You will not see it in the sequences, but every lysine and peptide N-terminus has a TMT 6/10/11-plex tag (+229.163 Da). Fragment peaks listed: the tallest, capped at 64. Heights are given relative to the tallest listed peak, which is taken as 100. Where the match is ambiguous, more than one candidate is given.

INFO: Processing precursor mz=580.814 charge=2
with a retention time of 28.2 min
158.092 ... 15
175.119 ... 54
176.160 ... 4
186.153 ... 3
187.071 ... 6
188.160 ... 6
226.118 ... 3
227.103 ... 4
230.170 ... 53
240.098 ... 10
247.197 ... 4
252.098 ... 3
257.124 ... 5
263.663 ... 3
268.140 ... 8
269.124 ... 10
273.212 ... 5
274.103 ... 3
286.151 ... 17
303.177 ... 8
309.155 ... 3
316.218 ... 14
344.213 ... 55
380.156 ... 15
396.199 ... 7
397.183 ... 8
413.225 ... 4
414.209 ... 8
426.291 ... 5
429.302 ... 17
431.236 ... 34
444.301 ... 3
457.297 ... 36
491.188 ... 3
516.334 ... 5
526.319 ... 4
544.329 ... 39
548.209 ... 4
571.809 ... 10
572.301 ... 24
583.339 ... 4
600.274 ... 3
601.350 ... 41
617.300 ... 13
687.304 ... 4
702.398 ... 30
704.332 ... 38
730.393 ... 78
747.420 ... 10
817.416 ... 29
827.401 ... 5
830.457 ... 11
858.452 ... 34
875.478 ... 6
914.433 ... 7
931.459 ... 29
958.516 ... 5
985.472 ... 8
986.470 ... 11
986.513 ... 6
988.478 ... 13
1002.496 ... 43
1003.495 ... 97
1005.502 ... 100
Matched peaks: 175.119 = y1 +R, 303.177 = y2 +Q, 431.236 = y3 +Q, 617.300 = y5 +GE, 309.155 = y5²⁺, 704.332 = y6 +S, 817.416 = y7 +L, 344.213 = b1 +N, 457.297 = b2 +L, 544.329 = b3 +S, 601.350 = b4 +G, 730.393 = b5 +E, 858.452 = b6 +Q, 986.513 = b7 +Q, 158.092 = y1-NH3, 286.151 = y2-NH3, 413.225 = y3-H2O, 414.209 = y3-NH3, 600.274 = y5-NH3, 687.304 = y6-NH3, 526.319 = b3-H2O, 583.339 = b4-H2O, 316.218 = a1, 429.302 = a2, 516.334 = a3, 702.398 = a5, 830.457 = a6, 958.516 = a7, 571.809 = parent-H2O²⁺, 572.301 = parent-NH3²⁺, 187.071 = internal GE, 257.124 = internal QQ, 274.103 = internal SGE, 230.170 = cleaved tag
Ranked matches:
  NLSGEQQR (prob. 99%)
Order not fixed by the main ion series: none

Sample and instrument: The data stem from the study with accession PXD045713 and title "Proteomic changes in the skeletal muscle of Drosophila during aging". Sample: Drosophila melanogaster. Conditions of this sample: run type: fraction series; strain: w1118; material: thorax (skeletal muscle), male; mixed conditions: age 1 week and 8 weeks; fraction: 9. Digestion was done with trypsin. The measurements used Orbitrap Fusion as the mass spectrometer and HCD for fragmentation.